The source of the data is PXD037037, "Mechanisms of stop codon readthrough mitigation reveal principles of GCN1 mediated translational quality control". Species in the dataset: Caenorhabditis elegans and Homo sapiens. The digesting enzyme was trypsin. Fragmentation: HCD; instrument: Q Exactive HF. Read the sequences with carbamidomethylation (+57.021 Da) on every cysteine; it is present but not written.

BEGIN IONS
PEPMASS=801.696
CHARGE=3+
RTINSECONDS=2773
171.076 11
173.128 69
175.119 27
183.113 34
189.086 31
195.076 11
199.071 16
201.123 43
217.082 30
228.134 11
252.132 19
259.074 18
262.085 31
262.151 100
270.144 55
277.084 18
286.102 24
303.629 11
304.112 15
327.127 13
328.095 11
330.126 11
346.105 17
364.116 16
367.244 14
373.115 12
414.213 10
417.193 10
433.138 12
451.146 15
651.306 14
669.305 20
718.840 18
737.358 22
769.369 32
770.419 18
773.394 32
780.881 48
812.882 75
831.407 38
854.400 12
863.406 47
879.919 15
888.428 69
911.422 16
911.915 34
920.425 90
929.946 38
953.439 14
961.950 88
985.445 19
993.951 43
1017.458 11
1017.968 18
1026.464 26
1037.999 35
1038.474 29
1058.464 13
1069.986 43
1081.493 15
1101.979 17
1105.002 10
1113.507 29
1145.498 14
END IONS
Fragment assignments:
y1	175.119
y2	262.151
y5	651.306
y11^2+	669.305
y12^2+	718.840
y13^2+	769.369
y14^2+	812.882
y15^2+	863.406
y16^2+	920.425
y17^2+	993.951
y18^2+	1058.464
y19^2+	1101.979
y20^2+	1145.498
b2	201.123
b4	417.193
y14-CH4SO^2+	780.881
y15-CH4SO^2+	831.407
y15-H2O^2+	854.400
y16-CH4SO^2+	888.428
y16-H2O^2+	911.422
y16-NH3^2+	911.915
y17-CH4SO^2+	961.950
y18-CH4SO^2+	1026.464
y19-CH4SO^2+	1069.986
b2-H2O	183.113
b3-H2O	270.144
a2	173.128
int. TS-H2O	171.076
int. TS	189.086
int. SE-H2O	199.071
int. SE	217.082
int. EM(+15.99)-H2O	259.074
int. M(+15.99)N	262.085
int. EM(+15.99)	277.084
int. SSE-H2O	286.102
int. SSE	304.112
int. SEM(+15.99)-H2O	346.105
int. SEM(+15.99)	364.116
int. SSEM(+15.99)	451.146
Rank 1: LSSEM(+15.99)NTSTVNSAREELM(+15.99)ESR
ID confidence: 0.99
Elemental formula: C93H159N29O41S2; Calculated monoisotopic mass: 2402.0690 Da; Cleavages seen: 13 of 20; Protein match: Lamin-B1 (LMNB1, P20700); Measured neutral mass: 2402.066 Da; Stretches of unproven order: N11-E16, L17-E19